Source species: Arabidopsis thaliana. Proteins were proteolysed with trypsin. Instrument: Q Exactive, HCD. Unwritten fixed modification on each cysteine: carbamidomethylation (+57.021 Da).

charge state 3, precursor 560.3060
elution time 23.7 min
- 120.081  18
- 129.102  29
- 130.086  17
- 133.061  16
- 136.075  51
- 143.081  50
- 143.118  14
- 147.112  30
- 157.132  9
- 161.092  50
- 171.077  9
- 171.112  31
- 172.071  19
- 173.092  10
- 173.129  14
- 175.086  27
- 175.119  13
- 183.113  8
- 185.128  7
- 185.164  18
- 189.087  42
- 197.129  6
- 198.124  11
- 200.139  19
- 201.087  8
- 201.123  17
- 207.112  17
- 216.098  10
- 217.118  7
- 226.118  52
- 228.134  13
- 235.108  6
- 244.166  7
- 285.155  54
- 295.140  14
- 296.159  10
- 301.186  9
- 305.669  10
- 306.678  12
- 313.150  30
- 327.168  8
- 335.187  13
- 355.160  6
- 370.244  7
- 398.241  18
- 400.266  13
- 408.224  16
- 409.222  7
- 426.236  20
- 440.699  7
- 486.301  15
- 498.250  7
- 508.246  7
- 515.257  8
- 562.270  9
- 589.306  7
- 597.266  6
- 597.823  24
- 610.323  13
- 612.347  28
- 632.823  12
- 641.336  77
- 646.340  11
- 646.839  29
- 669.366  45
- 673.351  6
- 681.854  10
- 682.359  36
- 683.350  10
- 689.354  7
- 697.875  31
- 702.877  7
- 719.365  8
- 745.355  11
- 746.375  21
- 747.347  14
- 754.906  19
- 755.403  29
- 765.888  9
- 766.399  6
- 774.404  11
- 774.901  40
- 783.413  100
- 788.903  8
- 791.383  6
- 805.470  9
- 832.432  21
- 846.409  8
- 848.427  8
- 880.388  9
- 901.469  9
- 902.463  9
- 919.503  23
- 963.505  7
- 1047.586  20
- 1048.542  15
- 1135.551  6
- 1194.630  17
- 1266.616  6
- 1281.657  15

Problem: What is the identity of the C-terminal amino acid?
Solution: K = lysine.

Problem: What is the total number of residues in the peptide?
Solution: Length: 14 residues.

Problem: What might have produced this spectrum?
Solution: IGNLSFQNYRPNKK
Reliability: 0.99

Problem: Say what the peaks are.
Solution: 120.081 imm. F, 129.102 y1-H2O, 130.086 y1-NH3, 136.075 imm. Y, 143.118 a2, 147.112 y1, 171.112 b2, 285.155 b3, 370.244 a4, 398.241 b4, 486.301 y4, 562.270 int(QNYR), 589.306 y9-NH3^2, 597.823 y9^2, 632.823 y10-NH3^2, 641.336 y10^2, 697.875 y11^2, 746.375 y12-NH3^2, 754.906 y12^2, 755.403 y12^2+i, 774.404 y13-H2O^2, 774.901 y13-NH3^2, 783.413 y13^2, 805.470 y6, 919.503 y7, 1047.586 y8, 1194.630 y9, 1281.657 y10

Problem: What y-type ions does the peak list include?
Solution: y1, y4, y6, y7, y8, y9, y10, y11, y12 and y13.

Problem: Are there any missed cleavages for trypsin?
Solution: It contains 1, located after K13.

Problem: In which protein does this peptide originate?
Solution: Cytochrome f (petA, P56771), residues 132 to 145 (shared; other genes: 1).

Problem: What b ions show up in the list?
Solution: b2, b3 and b4.